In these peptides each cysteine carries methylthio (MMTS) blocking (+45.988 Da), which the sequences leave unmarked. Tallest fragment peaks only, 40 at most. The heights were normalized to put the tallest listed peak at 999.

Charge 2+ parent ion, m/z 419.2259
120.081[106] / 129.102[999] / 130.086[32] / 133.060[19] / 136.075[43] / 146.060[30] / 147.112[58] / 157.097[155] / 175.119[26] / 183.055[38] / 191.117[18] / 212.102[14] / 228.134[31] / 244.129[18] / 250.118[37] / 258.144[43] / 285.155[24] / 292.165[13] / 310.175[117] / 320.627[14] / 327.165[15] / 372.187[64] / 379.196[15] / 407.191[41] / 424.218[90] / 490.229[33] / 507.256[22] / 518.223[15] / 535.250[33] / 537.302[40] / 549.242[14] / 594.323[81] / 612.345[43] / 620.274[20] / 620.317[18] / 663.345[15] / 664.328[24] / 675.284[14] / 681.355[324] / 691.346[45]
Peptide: GVSGLNYK [99%]
Formula: C37H60N10O12
Theoretical neutral mass: 836.4392 Da
Mass error: -2.3 ppm
Fragment annotation:
120.081[106] ? / 129.102[999] a2 / 130.086[32] y1-NH3 / 133.060[19] ? / 136.075[43] imm Y / 146.060[30] ? / 147.112[58] y1 / 157.097[155] b2 / 175.119[26] ? / 183.055[38] ? / 191.117[18] ? / 212.102[14] ? / 228.134[31] int(LN) / 244.129[18] b3 / 250.118[37] ? / 258.144[43] int(SGL) / 285.155[24] int(GLN) / 292.165[13] y2-H2O / 310.175[117] y2 / 320.627[14] ? / 327.165[15] ? / 372.187[64] int(SGLN) / 379.196[15] ? / 407.191[41] y3-NH3 / 424.218[90] y3 / 490.229[33] ? / 507.256[22] ? / 518.223[15] ? / 535.250[33] ? / 537.302[40] y4 / 549.242[14] ? / 594.323[81] y5 / 612.345[43] ? / 620.274[20] ? / 620.317[18] ? / 663.345[15] y6-H2O / 664.328[24] y6-NH3 / 675.284[14] ? / 681.355[324] y6 / 691.346[45] b7

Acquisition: Sample organism: Marchantia polymorpha. Proteins were digested with trypsin. The mass spectrometer used was Orbitrap Exploris 480, with HCD as the fragmentation method.